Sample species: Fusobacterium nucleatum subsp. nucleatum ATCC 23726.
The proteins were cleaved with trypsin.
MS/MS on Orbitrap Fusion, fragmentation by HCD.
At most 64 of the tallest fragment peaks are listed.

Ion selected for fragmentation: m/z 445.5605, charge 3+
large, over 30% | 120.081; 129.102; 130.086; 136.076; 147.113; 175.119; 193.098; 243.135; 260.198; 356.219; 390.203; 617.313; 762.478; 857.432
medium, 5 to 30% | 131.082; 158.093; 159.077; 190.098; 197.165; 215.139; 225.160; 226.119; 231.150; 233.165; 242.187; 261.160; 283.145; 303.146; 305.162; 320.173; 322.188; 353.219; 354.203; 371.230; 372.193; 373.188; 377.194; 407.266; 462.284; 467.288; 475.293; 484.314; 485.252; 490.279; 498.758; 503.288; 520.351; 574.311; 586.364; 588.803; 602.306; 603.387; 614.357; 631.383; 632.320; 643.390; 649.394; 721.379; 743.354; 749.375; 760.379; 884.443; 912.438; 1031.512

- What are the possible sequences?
  TGYRPQFYFR [0.99]

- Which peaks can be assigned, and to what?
  - 120.081: imm. F
- 131.082: a2
- 136.076: imm. Y
- 158.093: y1-NH3
- 159.077: b2
- 175.119: y1
- 305.162: y2-NH3
- 322.188: y2
- 373.188: internal PQF
- 377.194: internal GYR
- 485.252: y3
- 498.758: y7-NH3²⁺
- 588.803: y8²⁺
- 617.313: y9²⁺
- 632.320: y4
- 743.354: y5-NH3
- 760.379: y5
- 857.432: y6

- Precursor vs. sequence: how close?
  The deviation from the calculated m/z of 445.5595 is +2.2 ppm.

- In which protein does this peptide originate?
  Elongation factor Tu (tuf, Q8R603), residues 325 to 334.

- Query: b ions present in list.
  b2.